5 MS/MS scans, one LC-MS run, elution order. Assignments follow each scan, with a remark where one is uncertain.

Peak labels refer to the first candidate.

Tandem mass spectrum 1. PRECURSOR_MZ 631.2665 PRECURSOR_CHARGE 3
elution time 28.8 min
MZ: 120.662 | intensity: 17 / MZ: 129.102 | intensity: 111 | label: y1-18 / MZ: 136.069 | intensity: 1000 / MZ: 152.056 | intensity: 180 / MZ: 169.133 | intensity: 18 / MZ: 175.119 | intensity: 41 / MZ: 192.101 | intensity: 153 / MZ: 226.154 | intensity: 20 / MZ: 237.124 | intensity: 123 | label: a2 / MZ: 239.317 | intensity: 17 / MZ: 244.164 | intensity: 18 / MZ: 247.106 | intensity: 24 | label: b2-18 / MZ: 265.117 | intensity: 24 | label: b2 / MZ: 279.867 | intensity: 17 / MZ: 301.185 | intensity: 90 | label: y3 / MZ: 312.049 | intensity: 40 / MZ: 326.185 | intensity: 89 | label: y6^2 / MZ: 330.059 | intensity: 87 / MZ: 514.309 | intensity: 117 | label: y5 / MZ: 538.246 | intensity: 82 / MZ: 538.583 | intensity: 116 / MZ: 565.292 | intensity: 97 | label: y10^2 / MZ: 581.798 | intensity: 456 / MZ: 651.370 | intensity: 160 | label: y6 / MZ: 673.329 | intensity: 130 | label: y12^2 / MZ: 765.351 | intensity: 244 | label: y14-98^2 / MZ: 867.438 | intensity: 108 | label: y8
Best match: YTS[Phospho]DSEVYTDHGRPGK
Match confidence: fairly high, 85%

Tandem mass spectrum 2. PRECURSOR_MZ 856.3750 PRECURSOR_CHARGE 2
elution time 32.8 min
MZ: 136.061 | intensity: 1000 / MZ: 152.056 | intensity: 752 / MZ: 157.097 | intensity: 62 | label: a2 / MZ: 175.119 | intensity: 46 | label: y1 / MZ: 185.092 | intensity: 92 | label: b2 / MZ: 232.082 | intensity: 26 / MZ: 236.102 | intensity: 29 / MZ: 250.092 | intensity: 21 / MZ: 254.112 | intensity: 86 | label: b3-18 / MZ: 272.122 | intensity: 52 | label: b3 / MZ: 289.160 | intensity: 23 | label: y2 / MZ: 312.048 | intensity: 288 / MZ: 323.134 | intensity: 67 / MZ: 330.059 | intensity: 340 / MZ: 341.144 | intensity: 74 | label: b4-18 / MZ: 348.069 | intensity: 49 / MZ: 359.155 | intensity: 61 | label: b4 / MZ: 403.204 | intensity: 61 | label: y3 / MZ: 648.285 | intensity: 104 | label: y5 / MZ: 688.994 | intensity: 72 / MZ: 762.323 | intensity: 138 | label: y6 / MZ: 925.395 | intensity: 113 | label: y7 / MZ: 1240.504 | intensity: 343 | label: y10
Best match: SPSSLSNNYNNMNNR
Match confidence: high, 99%

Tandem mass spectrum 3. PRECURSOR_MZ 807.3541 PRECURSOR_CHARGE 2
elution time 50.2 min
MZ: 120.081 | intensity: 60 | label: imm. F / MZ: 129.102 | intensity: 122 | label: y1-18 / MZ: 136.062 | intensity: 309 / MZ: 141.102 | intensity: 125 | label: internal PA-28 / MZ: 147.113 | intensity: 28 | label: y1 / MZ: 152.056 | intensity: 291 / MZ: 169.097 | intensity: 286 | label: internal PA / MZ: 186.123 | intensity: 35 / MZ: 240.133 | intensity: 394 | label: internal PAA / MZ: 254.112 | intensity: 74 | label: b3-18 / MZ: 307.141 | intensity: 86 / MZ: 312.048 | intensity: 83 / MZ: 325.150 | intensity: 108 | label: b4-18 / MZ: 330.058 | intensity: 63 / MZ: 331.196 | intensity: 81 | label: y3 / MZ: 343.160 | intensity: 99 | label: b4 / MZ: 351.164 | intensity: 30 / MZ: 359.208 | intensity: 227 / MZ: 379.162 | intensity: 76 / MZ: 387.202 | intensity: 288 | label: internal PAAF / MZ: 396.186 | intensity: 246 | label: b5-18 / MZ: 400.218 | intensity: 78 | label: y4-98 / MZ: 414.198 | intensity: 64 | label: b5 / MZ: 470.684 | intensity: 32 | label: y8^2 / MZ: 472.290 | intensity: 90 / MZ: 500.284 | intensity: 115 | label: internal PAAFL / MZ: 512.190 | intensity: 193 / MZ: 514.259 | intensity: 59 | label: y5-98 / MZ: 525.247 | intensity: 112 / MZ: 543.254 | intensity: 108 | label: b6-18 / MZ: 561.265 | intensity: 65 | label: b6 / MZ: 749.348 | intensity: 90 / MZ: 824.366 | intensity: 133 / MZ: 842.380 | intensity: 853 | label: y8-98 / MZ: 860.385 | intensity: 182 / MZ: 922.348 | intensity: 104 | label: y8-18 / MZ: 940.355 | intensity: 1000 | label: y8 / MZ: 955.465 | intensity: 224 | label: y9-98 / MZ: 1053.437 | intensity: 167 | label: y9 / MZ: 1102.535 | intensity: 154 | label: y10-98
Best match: SSPAAFLPAC[Carbamidomethyl]NS[Phospho]PSK
Match confidence: high, 98%

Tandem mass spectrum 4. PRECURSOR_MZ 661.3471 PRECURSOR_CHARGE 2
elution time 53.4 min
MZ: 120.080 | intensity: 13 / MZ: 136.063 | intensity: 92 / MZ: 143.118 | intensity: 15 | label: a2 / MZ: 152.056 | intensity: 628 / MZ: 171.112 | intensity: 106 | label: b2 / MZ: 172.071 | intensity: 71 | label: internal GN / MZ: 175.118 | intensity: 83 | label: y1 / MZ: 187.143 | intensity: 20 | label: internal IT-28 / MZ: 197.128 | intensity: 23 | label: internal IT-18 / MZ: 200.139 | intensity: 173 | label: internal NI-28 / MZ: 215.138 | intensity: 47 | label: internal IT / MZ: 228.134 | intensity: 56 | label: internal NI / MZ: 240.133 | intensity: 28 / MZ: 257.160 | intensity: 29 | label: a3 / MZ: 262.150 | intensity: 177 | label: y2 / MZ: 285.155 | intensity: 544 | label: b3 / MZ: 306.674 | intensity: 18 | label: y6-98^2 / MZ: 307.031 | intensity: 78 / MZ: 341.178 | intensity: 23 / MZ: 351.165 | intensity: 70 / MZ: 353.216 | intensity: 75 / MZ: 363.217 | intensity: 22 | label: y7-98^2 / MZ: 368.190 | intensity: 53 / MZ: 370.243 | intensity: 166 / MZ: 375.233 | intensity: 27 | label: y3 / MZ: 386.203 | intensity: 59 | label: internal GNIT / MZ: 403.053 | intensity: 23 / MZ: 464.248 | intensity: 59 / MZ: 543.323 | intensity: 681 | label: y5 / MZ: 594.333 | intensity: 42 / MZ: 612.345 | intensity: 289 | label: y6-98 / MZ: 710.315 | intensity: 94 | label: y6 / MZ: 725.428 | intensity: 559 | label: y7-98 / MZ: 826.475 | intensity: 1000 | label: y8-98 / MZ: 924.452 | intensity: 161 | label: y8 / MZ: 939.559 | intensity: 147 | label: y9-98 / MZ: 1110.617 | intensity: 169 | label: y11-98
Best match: IGNITLS[Phospho]PAISR
Match confidence: high, 99%

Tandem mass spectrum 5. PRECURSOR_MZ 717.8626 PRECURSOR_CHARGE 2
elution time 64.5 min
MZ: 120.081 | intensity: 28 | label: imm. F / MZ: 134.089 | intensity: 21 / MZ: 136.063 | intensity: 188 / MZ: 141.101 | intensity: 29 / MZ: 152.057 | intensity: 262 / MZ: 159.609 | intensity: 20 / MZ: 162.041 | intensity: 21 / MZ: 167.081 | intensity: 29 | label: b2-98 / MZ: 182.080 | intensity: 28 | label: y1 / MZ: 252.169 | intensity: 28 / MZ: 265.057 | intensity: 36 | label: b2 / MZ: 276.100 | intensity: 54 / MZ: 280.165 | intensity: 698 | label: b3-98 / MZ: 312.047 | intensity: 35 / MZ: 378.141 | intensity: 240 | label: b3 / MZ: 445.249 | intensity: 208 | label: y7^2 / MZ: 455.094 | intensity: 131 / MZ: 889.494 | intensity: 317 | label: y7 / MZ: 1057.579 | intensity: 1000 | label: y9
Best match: S[Phospho]PLPAPPRPFLY
Match confidence: medium, 80%

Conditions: This one is from Homo sapiens. Urea lysis, trypsin digestion, Oasis HLB desalting, TiO2 phosphopeptide enrichment; LC-MS/MS on Dionex UltiMate 3000 with Q Exactive Plus, 60 min gradient, data-dependent HCD acquisition. The protease here was trypsin. The measurements were made on Q Exactive Plus.